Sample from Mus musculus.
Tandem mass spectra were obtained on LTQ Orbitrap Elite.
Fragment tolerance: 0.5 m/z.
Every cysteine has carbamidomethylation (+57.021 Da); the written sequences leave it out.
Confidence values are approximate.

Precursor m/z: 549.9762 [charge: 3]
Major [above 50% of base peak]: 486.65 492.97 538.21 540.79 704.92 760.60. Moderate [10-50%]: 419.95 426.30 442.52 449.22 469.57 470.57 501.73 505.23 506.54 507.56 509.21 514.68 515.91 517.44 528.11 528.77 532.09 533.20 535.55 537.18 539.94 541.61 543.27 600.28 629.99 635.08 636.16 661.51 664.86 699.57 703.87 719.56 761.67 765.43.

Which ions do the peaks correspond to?
- 600.28: y4
- 699.57: y5
- 442.52: y7++
- 703.87: y12++
- 760.60: y13++
- 537.18: b5
- 765.43: b7

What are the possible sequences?
KLHASVEALVCHRK
Assignment confidence: 98%

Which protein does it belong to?
Sorting nexin-2 (Snx2, Q9CWK8), residues 322 to 335.

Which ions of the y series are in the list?
y4, y5, y7, y12 and y13.

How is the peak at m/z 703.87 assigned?
The ion y12++ accounts for m/z 703.87: the last 12 residues (HASVEALVCHRK), charge 2+.